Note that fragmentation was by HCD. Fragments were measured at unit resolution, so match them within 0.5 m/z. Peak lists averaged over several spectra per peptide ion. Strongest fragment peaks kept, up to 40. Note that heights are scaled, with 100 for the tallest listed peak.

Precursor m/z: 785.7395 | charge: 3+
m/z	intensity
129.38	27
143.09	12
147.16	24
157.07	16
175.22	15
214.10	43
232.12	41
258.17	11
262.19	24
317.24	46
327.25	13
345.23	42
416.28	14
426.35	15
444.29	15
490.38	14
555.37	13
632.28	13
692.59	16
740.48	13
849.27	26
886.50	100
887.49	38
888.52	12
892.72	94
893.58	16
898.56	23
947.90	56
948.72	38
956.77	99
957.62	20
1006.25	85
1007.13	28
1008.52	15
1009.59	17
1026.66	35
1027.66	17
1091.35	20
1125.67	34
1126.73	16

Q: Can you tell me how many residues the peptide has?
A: It has 22 residues.

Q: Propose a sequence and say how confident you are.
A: SSGLVQSEALLIRDPPSDEVDK
Certainty: confident

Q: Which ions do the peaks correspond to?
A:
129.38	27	n/a
143.09	12	n/a
147.16	24	y1
157.07	16	b2-H2O
175.22	15	b2
214.10	43	b3-H2O
232.12	41	b3
258.17	11	n/a
262.19	24	y2
317.24	46	a4
327.25	13	b4-H2O
345.23	42	b4
416.28	14	a5
426.35	15	b5-H2O
444.29	15	b5
490.38	14	y4
555.37	13	b6-NH3
632.28	13	n/a
692.59	16	y12^2
740.48	13	n/a
849.27	26	y15^2
886.50	100	y8
887.49	38	y8 13C
888.52	12	n/a
892.72	94	y16^2
893.58	16	n/a
898.56	23	n/a
947.90	56	n/a
948.72	38	n/a
956.77	99	y17^2
957.62	20	n/a
1006.25	85	y18^2
1007.13	28	n/a
1008.52	15	n/a
1009.59	17	n/a
1026.66	35	n/a
1027.66	17	n/a
1091.35	20	y20^2
1125.67	34	y21-H2O^2
1126.73	16	n/a

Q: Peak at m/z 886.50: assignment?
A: Peak m/z 886.50 -> y8: the last 8 residues (PPSDEVDK), charge 1+.